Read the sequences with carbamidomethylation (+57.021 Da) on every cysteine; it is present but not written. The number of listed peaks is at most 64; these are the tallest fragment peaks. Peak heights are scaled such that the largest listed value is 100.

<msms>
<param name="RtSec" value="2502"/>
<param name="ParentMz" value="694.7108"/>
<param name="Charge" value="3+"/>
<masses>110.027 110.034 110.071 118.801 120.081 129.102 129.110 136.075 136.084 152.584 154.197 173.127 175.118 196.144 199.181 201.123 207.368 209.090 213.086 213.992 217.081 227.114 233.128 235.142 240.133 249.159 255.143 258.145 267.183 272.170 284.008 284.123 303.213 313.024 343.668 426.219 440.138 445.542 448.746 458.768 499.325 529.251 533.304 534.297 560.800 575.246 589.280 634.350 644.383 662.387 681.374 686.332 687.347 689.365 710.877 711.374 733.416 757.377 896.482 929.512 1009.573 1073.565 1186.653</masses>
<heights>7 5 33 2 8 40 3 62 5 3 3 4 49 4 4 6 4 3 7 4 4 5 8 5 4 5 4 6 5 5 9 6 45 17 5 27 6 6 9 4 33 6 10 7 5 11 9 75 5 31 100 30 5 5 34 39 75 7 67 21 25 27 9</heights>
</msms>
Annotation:
175.118,y1 +R
303.213,y2 +K
533.304,y4 +TE
634.350,y5 +T
733.416,y6 +V
896.482,y7 +Y
448.746,y7++
1009.573,y8 +I
710.877,y12++
499.325,b5
662.387,b6 +Y
1073.565,b10
1186.653,b11 +I
560.800,y9-NH3++
644.383,b6-H2O
173.127,TV-CO internal
201.123,TV internal
213.086,PN[+0.9840] internal
240.133,EK-H2O internal
258.145,EK internal
284.123,PN[+0.9840]A internal
136.075,immonium Y
711.374,y12++ isotope
Ranked matches: {"KTVGIYPN[+0.9840]AQIYVTTEKR": "uncertain, 55%", "KTVGIYPNAQ[+0.9840]IYVTTEKR": "uncertain, 45%"}

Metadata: Sample source (organism): Homo sapiens. Protein digestion was performed with trypsin. The method of fragmentation was HCD.